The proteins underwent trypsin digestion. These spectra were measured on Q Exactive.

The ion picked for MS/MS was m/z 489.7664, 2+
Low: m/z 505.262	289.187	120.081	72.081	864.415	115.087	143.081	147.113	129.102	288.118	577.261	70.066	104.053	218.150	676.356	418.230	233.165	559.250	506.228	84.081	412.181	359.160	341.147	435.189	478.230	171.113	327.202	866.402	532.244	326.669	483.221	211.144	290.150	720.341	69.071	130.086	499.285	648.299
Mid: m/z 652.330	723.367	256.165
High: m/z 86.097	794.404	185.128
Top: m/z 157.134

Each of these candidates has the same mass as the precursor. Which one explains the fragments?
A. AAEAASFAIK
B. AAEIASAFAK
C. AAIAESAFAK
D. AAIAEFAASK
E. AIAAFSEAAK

E
The counts of b and y ions that match are 3 for A, 3 for B, 8 for C, 7 for D and 12 for E.

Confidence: 99%
Peak annotations:
- 157.134: a2
- 86.097: immonium L/I
- 794.404: y8
- 185.128: b2
- 652.330: y6
- 723.367: y7
- 256.165: b3
- 505.262: y5
- 289.187: y3
- 120.081: immonium F
- 115.087: int AA-CO
- 143.081: int AA
- 147.113: y1
- 129.102: y1-H2O
- 288.118: int SEA
- 218.150: y2
- 418.230: y4
- 84.081: immonium K-NH3
- 435.189: int AFSE
- 327.202: b4
- 326.669: y6²⁺
- 290.150: int AAF
- 130.086: y1-NH3